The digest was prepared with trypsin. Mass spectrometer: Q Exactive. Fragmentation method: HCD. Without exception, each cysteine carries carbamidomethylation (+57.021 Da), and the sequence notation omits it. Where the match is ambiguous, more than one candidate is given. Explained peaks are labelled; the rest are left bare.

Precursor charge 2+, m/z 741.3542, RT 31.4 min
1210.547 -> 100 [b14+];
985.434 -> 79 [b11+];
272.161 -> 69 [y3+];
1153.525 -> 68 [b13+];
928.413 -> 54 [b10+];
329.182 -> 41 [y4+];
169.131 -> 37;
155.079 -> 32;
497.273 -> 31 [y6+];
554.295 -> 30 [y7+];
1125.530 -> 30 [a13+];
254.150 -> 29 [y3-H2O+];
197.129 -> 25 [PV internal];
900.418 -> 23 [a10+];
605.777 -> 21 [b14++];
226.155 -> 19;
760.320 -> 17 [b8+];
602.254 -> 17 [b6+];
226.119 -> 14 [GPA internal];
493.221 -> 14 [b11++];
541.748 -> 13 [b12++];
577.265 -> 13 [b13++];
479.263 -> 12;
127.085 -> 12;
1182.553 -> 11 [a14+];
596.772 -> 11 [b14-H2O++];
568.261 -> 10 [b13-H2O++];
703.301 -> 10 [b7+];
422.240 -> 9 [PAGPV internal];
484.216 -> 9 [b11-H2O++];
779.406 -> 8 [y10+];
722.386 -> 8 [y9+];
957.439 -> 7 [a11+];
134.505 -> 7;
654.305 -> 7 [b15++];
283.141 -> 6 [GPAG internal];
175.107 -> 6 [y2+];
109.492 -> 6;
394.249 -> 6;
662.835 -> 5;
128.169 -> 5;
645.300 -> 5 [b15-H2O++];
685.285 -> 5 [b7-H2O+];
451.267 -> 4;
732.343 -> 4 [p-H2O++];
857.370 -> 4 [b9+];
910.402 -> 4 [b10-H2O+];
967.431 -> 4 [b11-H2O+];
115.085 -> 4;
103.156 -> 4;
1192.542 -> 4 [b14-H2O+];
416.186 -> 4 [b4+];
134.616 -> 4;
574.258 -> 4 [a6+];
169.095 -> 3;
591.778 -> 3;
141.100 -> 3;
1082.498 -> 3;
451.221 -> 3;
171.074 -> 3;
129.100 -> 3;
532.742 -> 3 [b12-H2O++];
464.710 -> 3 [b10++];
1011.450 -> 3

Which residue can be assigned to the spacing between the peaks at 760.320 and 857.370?
With a residue mass of 97.053, proline (P) matches the gap of 97.050.

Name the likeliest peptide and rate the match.
SGDRGETGPAGPAGPVG - 99%